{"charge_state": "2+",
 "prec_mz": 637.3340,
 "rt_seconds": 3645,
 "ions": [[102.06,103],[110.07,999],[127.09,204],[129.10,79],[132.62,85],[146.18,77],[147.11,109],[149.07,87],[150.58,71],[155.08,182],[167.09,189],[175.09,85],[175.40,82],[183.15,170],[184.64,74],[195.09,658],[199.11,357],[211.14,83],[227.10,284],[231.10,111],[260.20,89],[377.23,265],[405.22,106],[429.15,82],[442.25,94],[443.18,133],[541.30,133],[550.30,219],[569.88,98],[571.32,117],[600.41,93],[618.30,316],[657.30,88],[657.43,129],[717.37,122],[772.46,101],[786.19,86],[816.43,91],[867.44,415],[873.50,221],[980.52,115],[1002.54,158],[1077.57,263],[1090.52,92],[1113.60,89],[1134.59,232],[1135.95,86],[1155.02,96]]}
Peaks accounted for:
| m/z | ion |
|---|---|
| 147.11 | y1 |
| 260.20 | y2 |
| 600.41 | y5 |
| 657.43 | y6 |
| 772.46 | y7 |
| 873.50 | y8 |
| 1002.54 | y9 |
| 550.30 | y10(2+) |
| 129.10 | y1-18 |
| 541.30 | y10-18(2+) |
| 102.06 | immonium E |
Ranking:
#1 SSPETDGVLQLK: confident, 99%
Modifications: none
Elemental formula: C54H92N14O21
Precursor mass error: -2.1 ppm
Protein match: Zgc:136472 (zgc:136472, A0A671XCP7)
Position in protein: 31-42
Species: Sparus aurata

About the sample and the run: Origin (species): Sparus aurata. Liver proteins extracted in urea/thiourea/CHAPS, cleaned up, SP3 digestion with Trypsin/LysC; 500 ng peptides on nanoLC (50 cm C18 EASY-Spray) coupled to Q Exactive, positive-mode DDA top-10 HCD, label-free. Proteins were subjected to digestion with trypsin. The mass spectrometer used for acquisition was Q Exactive.